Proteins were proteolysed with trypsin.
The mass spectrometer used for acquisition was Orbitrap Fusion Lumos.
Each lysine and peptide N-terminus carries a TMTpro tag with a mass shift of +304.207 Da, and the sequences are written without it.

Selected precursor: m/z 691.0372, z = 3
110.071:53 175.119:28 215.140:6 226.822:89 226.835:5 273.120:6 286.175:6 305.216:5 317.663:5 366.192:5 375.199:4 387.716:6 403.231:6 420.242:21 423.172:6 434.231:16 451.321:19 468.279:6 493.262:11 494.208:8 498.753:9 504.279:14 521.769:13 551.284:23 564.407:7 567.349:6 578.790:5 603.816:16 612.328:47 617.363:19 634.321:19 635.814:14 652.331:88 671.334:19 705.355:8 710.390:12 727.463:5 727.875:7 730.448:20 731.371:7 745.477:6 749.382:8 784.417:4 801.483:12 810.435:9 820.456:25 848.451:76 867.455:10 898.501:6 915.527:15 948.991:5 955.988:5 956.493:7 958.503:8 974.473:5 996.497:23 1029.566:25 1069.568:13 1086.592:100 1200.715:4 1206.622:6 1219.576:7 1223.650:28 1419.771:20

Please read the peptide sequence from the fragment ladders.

Given a precursor m/z of 691.0372 and a charge of 3+, the neutral mass equals 2070.090 Da.

y series, reading in from the C-terminus, initial value water plus a proton (19.018):
y1 175.119: +156.101 = R
y3 403.231: +228.112 = tentatively D + L/I, or E + V, or M + P, order unknown
y4 504.279: +101.048 = T
y5 617.363: +113.084 = L/I
y6 730.448: +113.085 = L/I
y7 801.483: +71.035 = A
y8 915.527: +114.044 = N
y9 1029.566: +114.039 = N
y10 1086.592: +57.026 = G
y11 1223.650: +137.058 = H
y13 1419.771: +196.121 = tentatively P + V, order unknown
The last y ion falls 651.33 short of MH+, which corresponds to a stretch of undetermined residues

The b-ion series, read from the N-terminus, with a start of 1.007 (one proton):
b1 420.242: +419.235 = D with the terminal +304.21
b2 551.284: +131.042 = M
b3 652.331: +101.047 = T
b4 749.382: +97.051 = P
b5 848.451: +99.069 = V

Reading, N- to C-terminus: DMTPVHGNNALLT{228.112}R (unresolved stretches are given as masses). Each L may be isoleucine.

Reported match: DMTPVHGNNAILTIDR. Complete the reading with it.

ID accounts for the 228.112 gap (calc. 228.111).
Whole peptide: calculated 2070.085 Da, measured 2070.090.

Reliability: very strong, 99%
Annotation: 110.071 [imm H] | 175.119 [y1+] | 215.140 [int. LT] | 273.120 [y2-NH3+] | 305.216 [cleaved tag] | 403.231 [y3+] | 420.242 [b1+] | 423.172 [int. HGNN] | 493.262 [b6++] | 504.279 [y4+] | 521.769 [b7++] | 551.284 [b2+] | 578.790 [b8++] | 603.816 [y11-NH3++] | 612.328 [y11++] | 617.363 [y5+] | 634.321 [b3-H2O+] | 635.814 [b9++] | 652.331 [b3+] | 671.334 [b10++] | 710.390 [y13++] | 727.875 [b11++] | 730.448 [y6+] | 731.371 [b4-H2O+] | 749.382 [b4+] | 784.417 [b12++] | 801.483 [y7+] | 820.456 [a5+] | 848.451 [b5+] | 898.501 [y8-NH3+] | 915.527 [y8+] | 948.991 [b15++] | 1029.566 [y9+] | 1069.568 [y10-NH3+] | 1086.592 [y10+] | 1206.622 [y11-NH3+] | 1223.650 [y11+] | 1419.771 [y13+]